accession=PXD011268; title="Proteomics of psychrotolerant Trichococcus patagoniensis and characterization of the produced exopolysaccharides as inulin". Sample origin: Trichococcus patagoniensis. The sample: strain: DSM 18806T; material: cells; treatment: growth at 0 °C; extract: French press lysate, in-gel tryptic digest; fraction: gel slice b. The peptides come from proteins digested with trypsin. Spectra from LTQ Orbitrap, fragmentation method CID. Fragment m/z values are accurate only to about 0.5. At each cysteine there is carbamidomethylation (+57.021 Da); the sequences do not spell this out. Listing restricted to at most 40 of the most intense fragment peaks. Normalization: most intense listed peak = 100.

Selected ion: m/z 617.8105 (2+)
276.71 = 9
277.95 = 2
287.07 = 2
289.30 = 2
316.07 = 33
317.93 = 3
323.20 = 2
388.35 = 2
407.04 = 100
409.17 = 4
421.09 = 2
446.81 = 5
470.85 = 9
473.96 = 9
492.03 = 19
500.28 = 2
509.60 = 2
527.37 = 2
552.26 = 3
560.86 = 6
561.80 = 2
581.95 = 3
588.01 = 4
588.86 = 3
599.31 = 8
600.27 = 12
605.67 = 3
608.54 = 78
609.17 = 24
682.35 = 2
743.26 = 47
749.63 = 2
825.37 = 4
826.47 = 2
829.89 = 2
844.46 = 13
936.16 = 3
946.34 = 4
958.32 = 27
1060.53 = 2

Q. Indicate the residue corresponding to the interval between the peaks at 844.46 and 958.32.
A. A gap of 113.86 fits asparagine (N), residue mass 114.04.

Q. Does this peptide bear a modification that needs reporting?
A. No, nothing to report.

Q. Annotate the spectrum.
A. y3 (388.35), y6 (743.26), y7 (844.46), y8 (958.32), b2 (276.71), b4 (492.03), b8 (946.34), b9 (1060.53), y8-H2O 2+ (470.85), b4-H2O (473.96), prec-H2O 2+ (608.54)

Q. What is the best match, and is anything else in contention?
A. LYNTPEEVNR (prob. 99%)

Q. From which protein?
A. Glucose-6-phosphate 1-dehydrogenase (zwf, A0A2T5ILC9), residues 275 to 284.

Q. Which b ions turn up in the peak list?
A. b2, b4, b8 and b9.

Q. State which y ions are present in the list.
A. y3, y6, y7 and y8.

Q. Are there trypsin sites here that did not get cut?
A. No missed cleavages.